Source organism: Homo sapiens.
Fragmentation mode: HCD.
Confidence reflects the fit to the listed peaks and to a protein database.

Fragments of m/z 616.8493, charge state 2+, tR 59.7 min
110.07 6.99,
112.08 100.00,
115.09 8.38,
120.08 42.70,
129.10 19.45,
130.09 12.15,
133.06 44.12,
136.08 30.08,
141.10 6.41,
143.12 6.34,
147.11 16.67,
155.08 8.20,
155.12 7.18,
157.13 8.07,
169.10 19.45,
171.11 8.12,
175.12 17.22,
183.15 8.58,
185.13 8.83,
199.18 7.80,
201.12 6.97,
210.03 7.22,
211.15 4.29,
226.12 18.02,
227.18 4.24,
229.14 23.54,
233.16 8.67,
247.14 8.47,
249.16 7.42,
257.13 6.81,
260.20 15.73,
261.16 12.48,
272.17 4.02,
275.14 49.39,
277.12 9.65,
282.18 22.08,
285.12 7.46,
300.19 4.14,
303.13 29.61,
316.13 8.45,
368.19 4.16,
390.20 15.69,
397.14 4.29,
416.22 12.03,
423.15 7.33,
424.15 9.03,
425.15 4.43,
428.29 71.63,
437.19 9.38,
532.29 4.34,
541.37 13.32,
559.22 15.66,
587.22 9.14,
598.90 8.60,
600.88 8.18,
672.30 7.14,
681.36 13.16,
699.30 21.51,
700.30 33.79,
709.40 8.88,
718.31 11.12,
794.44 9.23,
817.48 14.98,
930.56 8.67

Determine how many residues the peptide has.
10 amino acid residues.

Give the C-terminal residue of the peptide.
The residue is lysine (K).

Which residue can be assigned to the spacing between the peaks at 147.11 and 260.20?
Subtraction gives 113.09, which matches the residue mass of leucine or isoleucine (L/I) (113.08).

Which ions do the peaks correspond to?
147.11 (y1), 260.20 (y2), 428.29 (y4), 541.37 (y5), 817.48 (y7), 303.13 (b2), 416.22 (b3), 129.10 (y1-H2O), 130.09 (y1-NH3), 285.12 (b2-H2O), 112.08 (a1), 275.14 (a2), 141.10 (internal-PA-CO), 157.13 (internal-AL-CO), 169.10 (internal-PA), 183.15 (internal-LP-CO), 185.13 (internal-AL), 211.15 (internal-LP), 233.16 (internal-LF-CO), 261.16 (internal-LF), 277.12 (internal-FE), 282.18 (internal-LPA), 390.20 (internal-LFE), 120.08 (immonium F), 136.08 (immonium Y)

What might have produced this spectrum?
[Acetyl]-PYLFELPALK
Confidence: very high

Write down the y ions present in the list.
y1, y2, y4, y5 and y7.